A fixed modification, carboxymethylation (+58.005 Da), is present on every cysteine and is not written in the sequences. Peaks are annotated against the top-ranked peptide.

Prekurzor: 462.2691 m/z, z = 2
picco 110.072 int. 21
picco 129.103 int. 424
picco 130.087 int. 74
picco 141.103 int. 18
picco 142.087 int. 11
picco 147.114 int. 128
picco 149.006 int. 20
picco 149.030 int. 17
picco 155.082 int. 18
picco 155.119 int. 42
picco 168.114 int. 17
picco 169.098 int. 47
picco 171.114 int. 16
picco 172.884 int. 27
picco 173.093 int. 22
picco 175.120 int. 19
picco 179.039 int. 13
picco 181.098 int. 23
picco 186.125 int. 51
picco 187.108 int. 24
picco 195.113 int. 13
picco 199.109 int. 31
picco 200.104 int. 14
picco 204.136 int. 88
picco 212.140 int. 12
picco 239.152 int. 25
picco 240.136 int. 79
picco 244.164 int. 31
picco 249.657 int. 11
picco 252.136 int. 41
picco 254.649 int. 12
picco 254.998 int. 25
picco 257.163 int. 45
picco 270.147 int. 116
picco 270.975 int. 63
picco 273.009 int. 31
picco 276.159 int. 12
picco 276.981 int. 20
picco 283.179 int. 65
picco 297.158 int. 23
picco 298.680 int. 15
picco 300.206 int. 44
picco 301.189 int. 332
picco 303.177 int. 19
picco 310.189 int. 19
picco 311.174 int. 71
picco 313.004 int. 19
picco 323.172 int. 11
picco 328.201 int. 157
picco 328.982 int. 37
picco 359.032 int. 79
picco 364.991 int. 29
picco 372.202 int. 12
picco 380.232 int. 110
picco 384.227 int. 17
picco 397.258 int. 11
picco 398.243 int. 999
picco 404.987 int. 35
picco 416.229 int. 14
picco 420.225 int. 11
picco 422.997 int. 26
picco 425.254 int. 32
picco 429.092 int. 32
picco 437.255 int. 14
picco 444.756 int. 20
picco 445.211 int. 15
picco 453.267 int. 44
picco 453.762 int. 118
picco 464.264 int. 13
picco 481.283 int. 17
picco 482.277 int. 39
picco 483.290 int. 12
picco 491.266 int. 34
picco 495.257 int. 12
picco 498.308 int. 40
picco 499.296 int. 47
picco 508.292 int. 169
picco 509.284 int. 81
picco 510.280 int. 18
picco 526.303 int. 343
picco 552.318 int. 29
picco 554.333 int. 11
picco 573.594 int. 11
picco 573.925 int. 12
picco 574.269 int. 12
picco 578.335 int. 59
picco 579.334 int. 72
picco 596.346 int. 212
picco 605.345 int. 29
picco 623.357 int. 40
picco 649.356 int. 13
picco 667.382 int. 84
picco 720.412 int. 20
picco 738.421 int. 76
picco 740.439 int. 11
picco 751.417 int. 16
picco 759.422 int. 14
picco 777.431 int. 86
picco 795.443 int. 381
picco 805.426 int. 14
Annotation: [(147.11, "y1 +K"), (204.14, "y2 +G"), (301.19, "y3 +P"), (398.24, "y4 +P"), (499.30, "y5 +T"), (596.35, "y6 +P"), (298.68, "y6++"), (667.38, "y7 +A"), (738.42, "y8 +A"), (795.44, "y9 +G"), (186.13, "b2 +KG"), (257.16, "b3 +A"), (328.20, "b4 +A"), (425.25, "b5 +P"), (526.30, "b6 +T"), (623.36, "b7 +P"), (720.41, "b8 +P"), (777.43, "b9 +G"), (129.10, "y1-H2O"), (130.09, "y1-NH3"), (187.11, "y2-NH3"), (283.18, "y3-H2O"), (380.23, "y4-H2O"), (481.28, "y5-H2O"), (578.34, "y6-H2O"), (168.11, "b2-H2O"), (169.10, "b2-NH3"), (239.15, "b3-H2O"), (240.14, "b3-NH3"), (310.19, "b4-H2O"), (311.17, "b4-NH3"), (508.29, "b6-H2O"), (254.65, "b6-H2O++"), (605.35, "b7-H2O"), (303.18, "b7-H2O++"), (759.42, "b9-H2O"), (300.21, "a4"), (397.26, "a5"), (498.31, "a6"), (453.27, "parent-H2O++"), (453.76, "parent-NH3++"), (155.08, "int PG"), (171.11, "int PT-CO"), (181.10, "int PT-H2O"), (195.11, "int PP"), (199.11, "int PT"), (200.10, "int GAA"), (252.14, "int PPG"), (270.15, "int APT"), (297.16, "int GAAP")]
Likeliest peptide: KGAAPTPPGK
Probability: 99%
Modifications: none; Molecular formula: C41H70N12O12; Matched intensity: 81%; Protein match: Treacle protein (TCOF1, Q13428); Organism: Homo sapiens

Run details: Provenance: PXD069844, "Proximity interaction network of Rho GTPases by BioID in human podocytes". The material is from Homo sapiens. Conditions of this sample: material: immortalized podocytes, streptavidin pulldown; treatment: BioID bait Cdc42; genotype: wild type. Proteolysis: trypsin. The peptides were measured on Orbitrap Fusion.